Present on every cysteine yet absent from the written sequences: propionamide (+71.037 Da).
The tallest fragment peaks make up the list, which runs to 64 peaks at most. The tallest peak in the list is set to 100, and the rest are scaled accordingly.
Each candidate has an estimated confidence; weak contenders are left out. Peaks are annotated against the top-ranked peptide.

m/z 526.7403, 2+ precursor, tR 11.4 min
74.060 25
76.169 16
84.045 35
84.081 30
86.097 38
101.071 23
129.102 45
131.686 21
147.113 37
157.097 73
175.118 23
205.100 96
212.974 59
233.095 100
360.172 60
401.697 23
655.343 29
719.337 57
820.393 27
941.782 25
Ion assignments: y1 = 147.113, y6 = 719.337, y6 2+ = 360.172, y7 = 820.393, b2 = 233.095, y1-H2O = 129.102, y6-CH4SO = 655.343, y7-H2O 2+ = 401.697, a1 = 74.060, a2 = 205.100, imm. E-H2O = 84.045, imm. K-NH3 = 84.081, imm. Q = 101.071
Peptide: TMTPEQM(ox)AK (highly likely, 90%)
Chemical formula: C42H73N11O16S2 | Precursor mass error: -1.7 ppm | Explained intensity: 70% | Protein: Unconventional myosin-VI (MYO6, E1BPK6)

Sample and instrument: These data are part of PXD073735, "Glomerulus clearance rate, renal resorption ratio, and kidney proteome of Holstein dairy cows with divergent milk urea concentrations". Sample: Bos taurus. Conditions of this sample: strain: German Holstein; material: kidney cortex and medulla; medium: total mixed ration, 15% crude protein. Proteins were digested with trypsin. Instrument used: Q Exactive HF.